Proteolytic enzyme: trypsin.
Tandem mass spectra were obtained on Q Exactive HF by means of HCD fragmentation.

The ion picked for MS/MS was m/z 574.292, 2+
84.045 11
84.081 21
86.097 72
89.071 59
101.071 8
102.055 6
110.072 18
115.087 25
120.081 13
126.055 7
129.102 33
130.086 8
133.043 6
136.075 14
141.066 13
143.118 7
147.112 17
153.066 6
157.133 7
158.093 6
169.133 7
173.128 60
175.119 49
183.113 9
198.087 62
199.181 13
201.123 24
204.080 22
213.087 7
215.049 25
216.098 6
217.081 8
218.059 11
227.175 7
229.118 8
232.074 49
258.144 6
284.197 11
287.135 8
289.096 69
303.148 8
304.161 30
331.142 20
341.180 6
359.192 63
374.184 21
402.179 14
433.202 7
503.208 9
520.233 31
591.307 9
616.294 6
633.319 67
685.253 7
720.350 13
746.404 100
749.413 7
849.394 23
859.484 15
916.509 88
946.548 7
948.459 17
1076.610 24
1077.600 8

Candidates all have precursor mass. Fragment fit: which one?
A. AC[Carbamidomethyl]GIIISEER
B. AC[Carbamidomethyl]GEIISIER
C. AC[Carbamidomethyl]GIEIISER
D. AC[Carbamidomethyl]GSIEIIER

AC[Carbamidomethyl]GIIISEER, labeled A. Matching b and y ions: 11 for A, 6 for B, 8 for C and 6 for D.

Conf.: near certain, 99%
Fragment annotation: 175.119 y1, 304.161 y2, 433.202 y3, 520.233 y4, 633.319 y5, 746.404 y6, 859.484 y7, 916.509 y8, 232.074 b2, 289.096 b3, 402.179 b4, 158.093 y1-NH3, 287.135 y2-NH3, 503.208 y4-NH3, 616.294 y5-NH3, 204.080 a2, 374.184 a4, 173.128 IS-CO internal, 183.113 IS-H2O internal, 199.181 II-CO internal, 201.123 IS internal, 217.081 SE internal, 218.059 C[Carbamidomethyl]G internal, 227.175 II internal, 284.197 GII internal, 331.142 C[Carbamidomethyl]GI internal, 84.045 E-H2O immonium, 86.097 L/I immonium, 102.055 E immonium, 133.043 C(cam) immonium